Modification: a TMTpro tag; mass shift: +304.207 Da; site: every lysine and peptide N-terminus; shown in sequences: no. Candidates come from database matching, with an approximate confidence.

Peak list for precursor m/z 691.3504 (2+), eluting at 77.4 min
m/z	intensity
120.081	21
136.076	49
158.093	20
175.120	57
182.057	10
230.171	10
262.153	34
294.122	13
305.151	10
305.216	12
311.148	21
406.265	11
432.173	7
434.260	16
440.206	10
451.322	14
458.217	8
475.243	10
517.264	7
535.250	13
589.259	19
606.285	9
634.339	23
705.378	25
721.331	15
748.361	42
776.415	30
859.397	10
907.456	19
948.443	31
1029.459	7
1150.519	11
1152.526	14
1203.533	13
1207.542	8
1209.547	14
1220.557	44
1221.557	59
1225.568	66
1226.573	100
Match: EAEAAMFH(ox)R
Confidence: 99%
PTMs: oxidation on H8; Molecular formula: C53[13C]7H93N15[15N]2O18S; Calculated monoisotopic mass: 1380.6781 Da; Explained intensity: 43%; Backbone bonds with an ion: 6 of 8; Precursor neutral mass: 1380.686 Da
Ions assigned: [(175.120, "y1"), (748.361, "y6"), (948.443, "y8"), (776.415, "b5"), (705.378, "b4"), (634.339, "b3"), (120.081, "imm(F)"), (311.148, "y2-17"), (158.093, "y1-17"), (907.456, "b6"), (589.259, "y4-17"), (434.260, "b1"), (305.216, "intact tag"), (406.265, "a1"), (475.243, "y3"), (859.397, "y7-18"), (606.285, "y4"), (458.217, "y3-17"), (432.173, "internal MFH(ox)")]

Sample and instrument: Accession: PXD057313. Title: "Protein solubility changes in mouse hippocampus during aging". Sample: Mus musculus. Sample conditions: run type: fraction series; material: hippocampus; fraction: 27. Enzymatic digestion was performed using trypsin. Setup: Orbitrap Exploris 480, HCD.